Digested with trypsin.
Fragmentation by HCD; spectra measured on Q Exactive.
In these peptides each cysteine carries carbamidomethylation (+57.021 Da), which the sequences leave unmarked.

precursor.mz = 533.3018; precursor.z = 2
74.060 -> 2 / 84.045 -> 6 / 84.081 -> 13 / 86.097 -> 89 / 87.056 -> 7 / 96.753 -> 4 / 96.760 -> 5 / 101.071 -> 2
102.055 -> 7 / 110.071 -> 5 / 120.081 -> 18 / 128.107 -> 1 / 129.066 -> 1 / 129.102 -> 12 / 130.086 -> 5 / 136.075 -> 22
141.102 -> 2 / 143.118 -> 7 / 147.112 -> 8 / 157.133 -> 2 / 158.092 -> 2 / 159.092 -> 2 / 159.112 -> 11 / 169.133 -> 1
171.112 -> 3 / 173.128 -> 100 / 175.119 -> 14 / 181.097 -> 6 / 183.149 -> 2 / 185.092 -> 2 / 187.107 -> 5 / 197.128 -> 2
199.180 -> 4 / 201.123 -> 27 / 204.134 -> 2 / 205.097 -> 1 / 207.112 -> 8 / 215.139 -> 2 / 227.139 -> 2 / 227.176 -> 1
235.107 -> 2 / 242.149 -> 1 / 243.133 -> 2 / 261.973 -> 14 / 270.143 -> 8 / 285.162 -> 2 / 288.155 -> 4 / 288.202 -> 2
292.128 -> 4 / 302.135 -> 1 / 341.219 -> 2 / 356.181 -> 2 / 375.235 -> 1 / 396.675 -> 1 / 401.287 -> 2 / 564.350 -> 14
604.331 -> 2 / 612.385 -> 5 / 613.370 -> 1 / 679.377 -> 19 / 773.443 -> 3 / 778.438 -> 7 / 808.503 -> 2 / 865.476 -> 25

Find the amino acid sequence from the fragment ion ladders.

Neutral precursor mass: 1064.589 Da, from m/z 533.3018 at charge 2+.

Start at 19.018 (water plus a proton) and follow the y series from the C-terminus:
y1 175.119: +156.101 = R
y2 288.202: +113.083 = L/I
y3 401.287: +113.085 = L/I
y4 564.350: +163.063 = Y
y5 679.377: +115.027 = D
y6 778.438: +99.061 = V
y7 865.476: +87.038 = S
Mass difference, last y ion to MH+: 200.12 = tentatively L/I + S, or T + V, order unknown

Reading the b ions from the N-terminus, with a proton (1.007) as the start:
b2 201.123: +200.116 = tentatively L/I + S, or T + V, order unknown
b3 288.155: +87.032 = S

That gives <gap 200.116>SVDYLLR; these steps do not settle the rest. Each L may be isoleucine.

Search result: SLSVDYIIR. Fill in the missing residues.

200.116 = SL (calculated 200.116)
The whole peptide comes to 1064.587 Da, against 1064.589 measured.

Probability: 99%
Assigned peaks:
L/I immonium: 86.10
Y immonium: 136.08
y1-NH3: 158.09
internal SV-CO: 159.11
a2: 173.13
y1: 175.12
internal SV: 187.11
internal II-CO: 199.18
b2: 201.12
internal II: 227.18
b3-H2O: 270.14
b3: 288.16
y2: 288.20
internal SVD: 302.14
y3: 401.29
y4: 564.35
y5: 679.38
y6: 778.44
y7: 865.48